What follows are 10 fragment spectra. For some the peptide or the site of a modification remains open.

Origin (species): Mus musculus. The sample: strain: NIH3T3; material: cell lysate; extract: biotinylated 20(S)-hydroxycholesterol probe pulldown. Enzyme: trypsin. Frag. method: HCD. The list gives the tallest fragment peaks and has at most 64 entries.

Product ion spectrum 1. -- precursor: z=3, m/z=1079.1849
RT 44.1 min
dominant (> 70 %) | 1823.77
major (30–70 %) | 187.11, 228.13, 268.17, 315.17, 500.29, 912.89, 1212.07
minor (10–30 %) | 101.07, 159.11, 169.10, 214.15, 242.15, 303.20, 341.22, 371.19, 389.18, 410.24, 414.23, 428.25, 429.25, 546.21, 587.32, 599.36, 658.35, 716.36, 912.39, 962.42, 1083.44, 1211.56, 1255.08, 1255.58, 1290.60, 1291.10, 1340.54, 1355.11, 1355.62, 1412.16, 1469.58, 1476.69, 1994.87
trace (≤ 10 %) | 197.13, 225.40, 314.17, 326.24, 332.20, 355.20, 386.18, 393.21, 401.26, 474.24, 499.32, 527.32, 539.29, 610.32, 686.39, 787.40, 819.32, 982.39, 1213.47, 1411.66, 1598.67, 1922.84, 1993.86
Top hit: VSVQLEASPAFLAVPEKEQETYC(cam)IC(cam)GN(-nh3)GR
ID confidence: 70%
Ion assignments: 386.18 y4, 546.21 y5, 819.32 y7, 982.39 y8, 1083.44 y9, 1340.54 y11, 1469.58 y12, 1823.77 y15, 912.39 y15++, 1922.84 y16, 1993.86 y17, 1211.56 y21++, 1255.08 y22++, 1290.60 y23++, 1355.11 y24++, 1411.66 y25++, 187.11 b2, 414.23 b4, 527.32 b5, 169.10 b2-H2O, 268.17 b3-H2O, 159.11 a2, 499.32 a5, 314.17 int(LEA), 315.17 int(SVQ), 332.20 int(AFL), 341.22 int(VQL), 355.20 int(PEK), 371.19 int(QLE), 428.25 int(SVQL), 429.25 int(PAFL), 500.29 int(PAFLA), 599.36 int(PAFLAV), 101.07 Imm-Q, 912.89 y15++ iso1, 1212.07 y21++ iso1, 1255.58 y22++ iso1, 1291.10 y23++ iso1, 1355.62 y24++ iso1, 1412.16 y25++ iso1

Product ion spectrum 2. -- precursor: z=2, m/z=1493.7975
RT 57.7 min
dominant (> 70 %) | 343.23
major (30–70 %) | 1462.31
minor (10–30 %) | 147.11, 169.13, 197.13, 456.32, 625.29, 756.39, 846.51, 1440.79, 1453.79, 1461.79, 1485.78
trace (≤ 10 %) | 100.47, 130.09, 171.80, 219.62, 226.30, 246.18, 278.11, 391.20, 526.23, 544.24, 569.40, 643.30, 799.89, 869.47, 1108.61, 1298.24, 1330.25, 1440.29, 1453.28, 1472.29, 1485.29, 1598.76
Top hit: (carb)-AVDQSVLLM(ox)RPEAELSAATVYNLLPVK
ID confidence: 40%
Ion assignments: 147.11 y1, 246.18 y2, 343.23 y3, 456.32 y4, 569.40 y5, 846.51 y7, 544.24 b5, 643.30 b6, 756.39 b7, 869.47 b8, 799.89 b14++, 130.09 y1-NH3, 526.23 b5-H2O, 625.29 b6-H2O, 1108.61 b10-CH4SO, 1461.79 precursor-CH4SO++, 1485.29 precursor-NH3++, 169.13 int(PV-CO), 197.13 int(PV), 278.11 int(YN), 391.20 int(YNL), 1462.31 precursor-CH4SO++ iso1

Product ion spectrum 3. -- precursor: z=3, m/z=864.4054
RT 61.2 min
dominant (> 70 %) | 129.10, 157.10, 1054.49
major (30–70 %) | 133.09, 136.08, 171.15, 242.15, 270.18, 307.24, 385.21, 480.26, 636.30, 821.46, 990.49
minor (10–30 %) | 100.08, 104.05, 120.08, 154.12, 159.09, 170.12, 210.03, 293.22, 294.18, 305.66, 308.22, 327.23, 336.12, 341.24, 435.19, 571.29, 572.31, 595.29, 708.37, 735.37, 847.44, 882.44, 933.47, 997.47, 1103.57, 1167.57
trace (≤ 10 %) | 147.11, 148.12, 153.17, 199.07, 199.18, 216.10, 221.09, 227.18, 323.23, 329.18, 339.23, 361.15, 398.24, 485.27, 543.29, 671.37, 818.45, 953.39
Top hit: (carb)-ILQSSSEVGYDAMLGDFVNM(ox)VEK
ID confidence: 90%
Ion assignments: 147.11 y1, 636.30 y5, 735.37 y6, 882.44 y7, 997.47 y8, 1054.49 y9, 1167.57 y10, 157.10 b1, 270.18 b2, 398.24 b3, 485.27 b4, 572.31 b5, 671.37 y6-CH4SO, 933.47 y8-CH4SO, 990.49 y9-CH4SO, 1103.57 y10-CH4SO, 129.10 a1, 216.10 int(QS), 221.09 int(GY), 242.15 int(LQ), 329.18 int(LQS), 336.12 int(GYD), 361.15 int(VNM(ox)), 435.19 int(VGYD), 104.05 Imm-M, 120.08 Imm-F, 136.08 Imm-Y

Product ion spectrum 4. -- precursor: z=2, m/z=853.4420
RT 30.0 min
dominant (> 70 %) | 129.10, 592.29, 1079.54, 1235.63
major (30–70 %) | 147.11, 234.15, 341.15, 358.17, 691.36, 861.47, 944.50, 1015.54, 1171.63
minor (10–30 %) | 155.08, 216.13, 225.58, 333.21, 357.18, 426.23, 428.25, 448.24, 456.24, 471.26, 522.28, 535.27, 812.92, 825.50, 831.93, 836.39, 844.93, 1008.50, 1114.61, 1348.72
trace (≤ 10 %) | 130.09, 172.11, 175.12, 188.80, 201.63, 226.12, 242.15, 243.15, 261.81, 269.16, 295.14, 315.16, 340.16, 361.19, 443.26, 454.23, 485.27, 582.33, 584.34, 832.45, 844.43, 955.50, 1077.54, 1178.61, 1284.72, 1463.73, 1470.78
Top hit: (carb)-KADIGVAM(ox)GIVGSDVSK
ID confidence: 90%
Ion assignments: 147.11 y1, 234.15 y2, 333.21 y3, 448.24 y4, 535.27 y5, 592.29 y6, 691.36 y7, 861.47 y9, 1008.50 y10, 1079.54 y11, 1178.61 y12, 1235.63 y13, 1348.72 y14, 1463.73 y15, 172.11 b1, 243.15 b2, 358.17 b3, 471.26 b4, 129.10 y1-H2O, 130.09 y1-NH3, 216.13 y2-H2O, 944.50 y10-CH4SO, 1015.54 y11-CH4SO, 1114.61 y12-CH4SO, 1171.63 y13-CH4SO, 1284.72 y14-CH4SO, 1470.78 y16-CH4SO, 226.12 b2-NH3, 340.16 b3-H2O, 341.15 b3-NH3, 454.23 b4-NH3, 443.26 a4, 844.43 precursor-H2O++, 844.93 precursor-NH3++, 357.18 int(ADIG)

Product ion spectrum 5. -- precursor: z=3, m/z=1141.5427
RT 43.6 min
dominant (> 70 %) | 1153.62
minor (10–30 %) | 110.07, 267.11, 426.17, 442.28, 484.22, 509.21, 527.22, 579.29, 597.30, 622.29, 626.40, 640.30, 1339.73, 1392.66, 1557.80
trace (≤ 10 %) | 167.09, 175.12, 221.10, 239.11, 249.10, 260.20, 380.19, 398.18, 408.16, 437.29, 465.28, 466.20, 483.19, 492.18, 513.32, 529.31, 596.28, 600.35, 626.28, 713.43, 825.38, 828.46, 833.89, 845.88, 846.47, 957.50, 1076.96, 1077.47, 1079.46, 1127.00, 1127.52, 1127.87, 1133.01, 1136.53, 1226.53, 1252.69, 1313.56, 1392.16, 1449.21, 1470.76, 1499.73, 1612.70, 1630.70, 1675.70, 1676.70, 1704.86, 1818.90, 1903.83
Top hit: (carb)-SGTHTLPVEQGDMQGHFSMSVPVESDIAPVAR
ID confidence: 35%
Ion assignments: 175.12 y1, 442.28 y4, 513.32 y5, 626.40 y6, 828.46 y8, 957.50 y9, 1153.62 y11, 1252.69 y12, 1339.73 y13, 1470.76 y14, 1557.80 y15, 1704.86 y16, 1392.16 y26++, 426.17 b4, 527.22 b5, 640.30 b6, 408.16 b4-H2O, 509.21 b5-H2O, 622.29 b6-H2O, 1076.96 b20-H2O++, 1127.00 b21-NH3++, 398.18 a4, 221.10 int(TH-H2O), 239.11 int(TH), 626.28 int(PVEQGD), 110.07 Imm-H, 1392.66 y26++ iso1

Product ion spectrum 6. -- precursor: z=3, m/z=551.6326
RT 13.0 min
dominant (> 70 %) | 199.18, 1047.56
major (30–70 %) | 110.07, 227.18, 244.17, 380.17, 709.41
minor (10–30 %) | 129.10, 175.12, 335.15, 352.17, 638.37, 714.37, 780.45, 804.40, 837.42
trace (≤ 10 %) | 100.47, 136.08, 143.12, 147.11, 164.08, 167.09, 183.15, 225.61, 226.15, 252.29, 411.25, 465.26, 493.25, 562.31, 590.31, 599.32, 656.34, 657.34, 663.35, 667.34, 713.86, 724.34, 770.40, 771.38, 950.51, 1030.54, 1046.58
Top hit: LLANGHPILNN(deam)NHPK
ID confidence: 45%
Next best: LLANGHPILNNN(deam)HPK - 30%; LLANGHPILN(deam)NNHPK - 25%
Ion assignments (top candidate): 147.11 y1, 244.17 y2, 724.34 y6, 837.42 y7, 950.51 y8, 1047.56 y9, 713.86 y13++, 227.18 b2, 129.10 y1-H2O, 226.15 y2-H2O, 1030.54 y9-NH3, 199.18 a2, 380.17 int(ANGH), 667.34 int(PILNN(deam)N), 110.07 Imm-H

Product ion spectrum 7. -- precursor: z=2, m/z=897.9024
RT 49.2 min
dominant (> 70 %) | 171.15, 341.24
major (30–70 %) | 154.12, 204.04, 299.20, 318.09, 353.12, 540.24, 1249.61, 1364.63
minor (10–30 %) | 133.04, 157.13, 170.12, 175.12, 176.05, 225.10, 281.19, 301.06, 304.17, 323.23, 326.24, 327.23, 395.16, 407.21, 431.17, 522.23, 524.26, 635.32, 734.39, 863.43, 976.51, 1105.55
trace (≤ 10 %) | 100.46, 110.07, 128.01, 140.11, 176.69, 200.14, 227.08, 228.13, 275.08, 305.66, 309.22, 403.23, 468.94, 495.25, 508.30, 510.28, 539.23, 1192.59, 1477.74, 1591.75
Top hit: (carb)-C(cam)NLDGSELEVIDTMR
ID confidence: 90%
Ion assignments: 175.12 y1, 407.21 y3, 522.23 y4, 635.32 y5, 734.39 y6, 863.43 y7, 976.51 y8, 1105.55 y9, 1192.59 y10, 1249.61 y11, 1364.63 y12, 204.04 b1, 318.09 b2, 431.17 b3, 301.06 b2-NH3, 176.05 a1, 133.04 Imm-C(cam)

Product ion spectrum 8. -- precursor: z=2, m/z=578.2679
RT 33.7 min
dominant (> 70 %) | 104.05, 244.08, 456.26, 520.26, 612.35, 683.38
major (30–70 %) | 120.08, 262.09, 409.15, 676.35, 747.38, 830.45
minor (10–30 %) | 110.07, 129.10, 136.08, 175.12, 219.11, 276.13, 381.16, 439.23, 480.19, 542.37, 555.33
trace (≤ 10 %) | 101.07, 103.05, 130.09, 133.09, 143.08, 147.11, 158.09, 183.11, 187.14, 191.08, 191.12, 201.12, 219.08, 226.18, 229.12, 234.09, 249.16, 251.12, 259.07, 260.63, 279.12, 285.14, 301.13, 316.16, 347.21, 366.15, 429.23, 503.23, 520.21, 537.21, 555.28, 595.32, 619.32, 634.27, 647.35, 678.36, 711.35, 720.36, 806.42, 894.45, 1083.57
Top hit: (carb)-SMFAGVPTM(ox)R
ID confidence: 90%
Ion assignments: 175.12 y1, 520.26 y4, 619.32 y5, 676.35 y6, 747.38 y7, 894.45 y8, 262.09 b2, 409.15 b3, 480.19 b4, 537.21 b5, 158.09 y1-NH3, 456.26 y4-CH4SO, 503.23 y4-NH3, 555.33 y5-CH4SO, 612.35 y6-CH4SO, 683.38 y7-CH4SO, 830.45 y8-CH4SO, 244.08 b2-H2O, 234.09 a2, 381.16 a3, 191.12 int(FA-CO), 219.11 int(FA), 251.12 int(MF-CO), 276.13 int(FAG), 279.12 int(MF), 104.05 Imm-M, 120.08 Imm-F

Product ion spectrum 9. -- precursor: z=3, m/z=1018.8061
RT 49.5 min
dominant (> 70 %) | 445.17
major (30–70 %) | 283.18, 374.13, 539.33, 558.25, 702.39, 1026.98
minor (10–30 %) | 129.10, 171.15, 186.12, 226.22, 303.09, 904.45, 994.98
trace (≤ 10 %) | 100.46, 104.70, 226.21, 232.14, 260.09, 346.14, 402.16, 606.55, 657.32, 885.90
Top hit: (carb)-SGDAAIVDMVPGKPM(ox)C(cam)VESFSDYPPLGR
ID confidence: 40%
Ion assignments: 232.14 y2, 539.33 y5, 702.39 y6, 904.45 y8, 885.90 y15++, 1026.98 y18++, 303.09 b3, 374.13 b4, 445.17 b5, 558.25 b6, 657.32 b7, 994.98 y18-CH4SO++, 186.12 int(GK), 283.18 int(PGK)

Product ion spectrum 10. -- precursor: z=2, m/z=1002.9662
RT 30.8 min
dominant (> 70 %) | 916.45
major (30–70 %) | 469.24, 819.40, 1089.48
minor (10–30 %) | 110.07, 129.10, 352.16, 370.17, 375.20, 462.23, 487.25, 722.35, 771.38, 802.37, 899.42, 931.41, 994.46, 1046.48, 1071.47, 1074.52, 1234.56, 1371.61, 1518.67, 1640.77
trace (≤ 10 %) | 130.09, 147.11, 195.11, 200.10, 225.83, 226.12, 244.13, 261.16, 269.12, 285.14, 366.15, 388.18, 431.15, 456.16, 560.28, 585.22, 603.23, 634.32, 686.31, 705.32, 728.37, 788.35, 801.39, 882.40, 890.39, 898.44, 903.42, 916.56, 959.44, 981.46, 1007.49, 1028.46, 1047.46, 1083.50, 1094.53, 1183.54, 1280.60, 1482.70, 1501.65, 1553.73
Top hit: (carb)-GVSTVFHC(cam)ASPPPYSNNK
ID confidence: 90%
Ion assignments: 147.11 y1, 261.16 y2, 375.20 y3, 462.23 y4, 722.35 y6, 819.40 y7, 916.45 y8, 1074.52 y10, 1234.56 y11, 1371.61 y12, 686.31 y12++, 1518.67 y13, 903.42 y16++, 200.10 b2, 388.18 b4, 487.25 b5, 634.32 b6, 771.38 b7, 931.41 b8, 1089.48 b10, 129.10 y1-H2O, 130.09 y1-NH3, 244.13 y2-NH3, 705.32 y6-NH3, 801.39 y7-H2O, 802.37 y7-NH3, 898.44 y8-H2O, 899.42 y8-NH3, 1501.65 y13-NH3, 269.12 b3-H2O, 370.17 b4-H2O, 469.24 b5-H2O, 1071.47 b10-H2O, 994.46 precursor-NH3++, 195.11 int(PP), 285.14 int(FH), 456.16 int(HC(cam)AS), 110.07 Imm-H